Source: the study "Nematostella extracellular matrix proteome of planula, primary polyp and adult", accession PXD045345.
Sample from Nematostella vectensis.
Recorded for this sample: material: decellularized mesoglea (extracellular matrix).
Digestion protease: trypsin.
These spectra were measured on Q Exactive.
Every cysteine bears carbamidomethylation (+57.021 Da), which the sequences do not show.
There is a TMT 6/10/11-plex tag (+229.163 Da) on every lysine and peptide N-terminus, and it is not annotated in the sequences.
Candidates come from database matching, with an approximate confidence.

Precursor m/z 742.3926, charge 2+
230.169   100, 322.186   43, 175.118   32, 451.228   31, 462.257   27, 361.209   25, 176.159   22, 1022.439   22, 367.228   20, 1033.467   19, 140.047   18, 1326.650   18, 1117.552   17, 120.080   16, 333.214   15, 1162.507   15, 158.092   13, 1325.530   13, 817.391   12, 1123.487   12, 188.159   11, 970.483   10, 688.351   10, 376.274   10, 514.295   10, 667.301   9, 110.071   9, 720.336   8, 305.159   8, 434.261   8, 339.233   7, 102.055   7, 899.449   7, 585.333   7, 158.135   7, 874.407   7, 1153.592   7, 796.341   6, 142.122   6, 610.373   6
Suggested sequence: HFACEFSK (secure)
PTMs: only the fixed ones | Chemical formula: C62[13C]8H104N14[15N]2O17S | Calculated mass: 1482.7695 Da | Precursor mass error: +0.8 ppm | From protein: Uncharacterized protein (NEMVEDRAFT_v1g248025, A7SXZ3) | Location: 285-292 | Organism: Nematostella vectensis | Precursor neutral mass: 1482.771 Da
Peak identities: imm(E) at 102.055; imm(H) at 110.071; imm(F) at 120.080; tag ion at 230.169; a1 at 339.233; y4-H2O^2+ at 361.209; b1 at 367.228; y1 at 376.274; b2 at 514.295; b3 at 585.333; y3 at 610.373; b5 at 874.407; y5 at 899.449; y6 at 970.483; y7 at 1117.552